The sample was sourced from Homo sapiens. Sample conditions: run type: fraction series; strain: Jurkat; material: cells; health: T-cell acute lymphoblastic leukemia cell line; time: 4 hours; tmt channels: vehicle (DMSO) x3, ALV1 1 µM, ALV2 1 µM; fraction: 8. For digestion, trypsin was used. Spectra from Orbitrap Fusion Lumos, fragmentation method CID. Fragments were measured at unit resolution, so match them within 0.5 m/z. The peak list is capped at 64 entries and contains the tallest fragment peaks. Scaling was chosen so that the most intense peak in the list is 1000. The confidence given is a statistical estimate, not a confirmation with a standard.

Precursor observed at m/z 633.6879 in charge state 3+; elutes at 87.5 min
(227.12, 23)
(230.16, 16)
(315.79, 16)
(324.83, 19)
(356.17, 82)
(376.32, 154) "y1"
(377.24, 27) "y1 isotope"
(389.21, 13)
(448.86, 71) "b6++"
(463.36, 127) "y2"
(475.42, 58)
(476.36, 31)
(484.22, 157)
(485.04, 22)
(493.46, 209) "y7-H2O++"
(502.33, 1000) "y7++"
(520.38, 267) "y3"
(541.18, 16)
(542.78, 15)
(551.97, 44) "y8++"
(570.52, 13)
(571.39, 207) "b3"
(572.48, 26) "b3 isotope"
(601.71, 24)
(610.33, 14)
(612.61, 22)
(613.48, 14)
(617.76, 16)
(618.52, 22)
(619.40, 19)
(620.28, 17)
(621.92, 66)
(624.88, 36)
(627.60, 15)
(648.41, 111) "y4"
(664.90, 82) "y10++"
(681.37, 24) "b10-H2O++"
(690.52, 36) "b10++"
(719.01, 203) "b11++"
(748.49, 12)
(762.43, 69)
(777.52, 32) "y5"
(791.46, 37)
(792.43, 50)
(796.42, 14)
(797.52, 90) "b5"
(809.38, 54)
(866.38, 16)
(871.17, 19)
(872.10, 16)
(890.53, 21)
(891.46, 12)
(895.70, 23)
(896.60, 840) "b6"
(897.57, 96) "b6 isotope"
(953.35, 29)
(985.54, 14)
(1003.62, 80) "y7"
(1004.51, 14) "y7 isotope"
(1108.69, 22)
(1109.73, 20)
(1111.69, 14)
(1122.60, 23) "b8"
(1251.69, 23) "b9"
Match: (tmt)-ELVPEVPEEQGSK(tmt) 0.99
Molecular formula: C78[13C]8H141N17[15N]2O28
Bond coverage: 8 of 12
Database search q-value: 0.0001
Protein: Microtubule-associated protein 1A (MAP1A, P78559)
Position in protein: 594-606
Species: Homo sapiens
Precursor neutral mass: 1898.042 Da